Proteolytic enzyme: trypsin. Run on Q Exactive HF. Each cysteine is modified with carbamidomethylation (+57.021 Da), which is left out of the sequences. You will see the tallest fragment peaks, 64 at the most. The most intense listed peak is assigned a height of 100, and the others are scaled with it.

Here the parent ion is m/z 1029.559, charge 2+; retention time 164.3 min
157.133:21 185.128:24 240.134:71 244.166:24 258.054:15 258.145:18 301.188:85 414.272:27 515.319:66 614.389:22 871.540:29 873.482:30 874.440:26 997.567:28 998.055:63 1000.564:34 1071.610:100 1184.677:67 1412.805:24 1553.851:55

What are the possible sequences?
ALEKGM(+15.99)DILAESVAVTLGPK
Conf.: confident

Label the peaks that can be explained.
y11: 1071.610
y3: 301.188
int(EK-H2O): 240.134
y12: 1184.677
y5: 515.319
y10: 1000.564
parent-CH4SO^2+: 997.567
y4: 414.272
b8: 874.440
y14: 1412.805
b2: 185.128
y2: 244.166
y6: 614.389
a2: 157.133
int(EK): 258.145

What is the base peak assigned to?
At m/z 1071.610: y11, corresponding to the last 11 residues (AESVAVTLGPK), charge 1+.

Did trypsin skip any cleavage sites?
1 left uncut: after K4.

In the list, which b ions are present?
b2 and b8.

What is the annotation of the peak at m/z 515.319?
The ion y5 accounts for m/z 515.319: the last 5 residues (TLGPK), charge 1+.